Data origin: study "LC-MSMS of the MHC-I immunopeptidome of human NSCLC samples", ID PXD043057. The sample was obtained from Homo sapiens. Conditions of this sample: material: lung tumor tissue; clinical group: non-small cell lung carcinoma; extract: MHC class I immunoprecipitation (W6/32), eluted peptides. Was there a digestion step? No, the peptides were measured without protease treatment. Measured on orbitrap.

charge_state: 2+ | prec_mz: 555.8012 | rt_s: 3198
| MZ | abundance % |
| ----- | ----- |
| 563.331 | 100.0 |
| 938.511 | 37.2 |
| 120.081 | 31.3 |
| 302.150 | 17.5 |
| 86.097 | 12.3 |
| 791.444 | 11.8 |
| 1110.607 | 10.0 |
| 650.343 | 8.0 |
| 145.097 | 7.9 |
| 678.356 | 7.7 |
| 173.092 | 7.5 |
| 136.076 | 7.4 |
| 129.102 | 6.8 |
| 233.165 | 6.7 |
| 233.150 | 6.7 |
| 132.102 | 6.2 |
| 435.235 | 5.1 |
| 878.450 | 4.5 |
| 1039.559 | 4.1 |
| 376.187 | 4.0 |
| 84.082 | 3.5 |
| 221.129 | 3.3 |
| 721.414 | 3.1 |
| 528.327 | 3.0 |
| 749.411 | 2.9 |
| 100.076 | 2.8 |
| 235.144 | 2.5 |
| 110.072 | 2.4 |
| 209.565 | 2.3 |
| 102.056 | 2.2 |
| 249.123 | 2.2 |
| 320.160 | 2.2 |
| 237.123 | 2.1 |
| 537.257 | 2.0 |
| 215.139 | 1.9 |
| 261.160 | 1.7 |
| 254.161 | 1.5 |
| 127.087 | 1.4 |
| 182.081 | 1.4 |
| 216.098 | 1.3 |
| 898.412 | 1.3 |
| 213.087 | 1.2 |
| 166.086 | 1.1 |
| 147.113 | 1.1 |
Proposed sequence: ATFLDPRYK
How sure: 99%
Also possible: none
Mods: none
Chemical formula: C52H79N13O14
Mass error: +0.8 ppm
Share of listed intensity explained: 79%
Bond coverage: 6 of 8
Organism: Homo sapiens
Measured neutral mass: 1109.588 Da
Peak assignments:
ion	m/z
imm K-17	84.082
imm L/I	86.097
imm F	120.081
y(1)-18	129.102
imm Y	136.076
a(2)	145.097
y(1)	147.113
b(2)	173.092
internal DP	213.087
internal TF-28	221.129
internal FL-28	233.165
internal TF	249.123
internal PR	254.161
internal FL	261.160
b(3)-18	302.150
b(3)	320.160
internal FLD	376.187
y(4)	563.331
y(5)	678.356
y(6)	791.444
y(7)	938.511
y(8)	1039.559